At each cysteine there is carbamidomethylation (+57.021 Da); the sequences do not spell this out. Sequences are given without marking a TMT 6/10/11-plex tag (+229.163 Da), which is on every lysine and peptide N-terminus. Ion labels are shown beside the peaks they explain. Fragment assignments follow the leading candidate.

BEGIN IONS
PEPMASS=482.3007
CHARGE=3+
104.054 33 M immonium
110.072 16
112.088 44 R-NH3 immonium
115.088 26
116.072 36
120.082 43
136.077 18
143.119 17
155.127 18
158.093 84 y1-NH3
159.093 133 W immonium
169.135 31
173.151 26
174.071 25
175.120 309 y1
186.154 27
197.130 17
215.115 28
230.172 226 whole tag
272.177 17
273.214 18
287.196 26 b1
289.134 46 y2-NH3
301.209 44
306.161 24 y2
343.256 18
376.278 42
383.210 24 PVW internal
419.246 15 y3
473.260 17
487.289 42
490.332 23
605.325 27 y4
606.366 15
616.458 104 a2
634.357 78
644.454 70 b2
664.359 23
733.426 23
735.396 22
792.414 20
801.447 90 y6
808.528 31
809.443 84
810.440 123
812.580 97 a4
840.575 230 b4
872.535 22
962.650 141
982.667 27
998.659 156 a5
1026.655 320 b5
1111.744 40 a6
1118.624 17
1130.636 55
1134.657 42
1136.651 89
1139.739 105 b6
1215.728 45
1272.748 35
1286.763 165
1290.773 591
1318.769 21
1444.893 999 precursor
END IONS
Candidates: {"GKPVWIMR": "high"}
Calculated monoisotopic mass: 1443.8790 Da
Intensity explained: 59%
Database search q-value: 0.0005
Protein's organism: Cupriavidus necator
Measured neutral mass: 1443.880 Da
Order taken from the database: P3-V4

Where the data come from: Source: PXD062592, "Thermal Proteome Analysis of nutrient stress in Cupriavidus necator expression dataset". The sample was taken from Cupriavidus necator H16. Sample conditions: strain: H16; material: cells. The peptides come from proteins digested with trypsin. Mass spectrometer used: Q Exactive. The software merged each recognised isotope cluster into one peak at charge 1.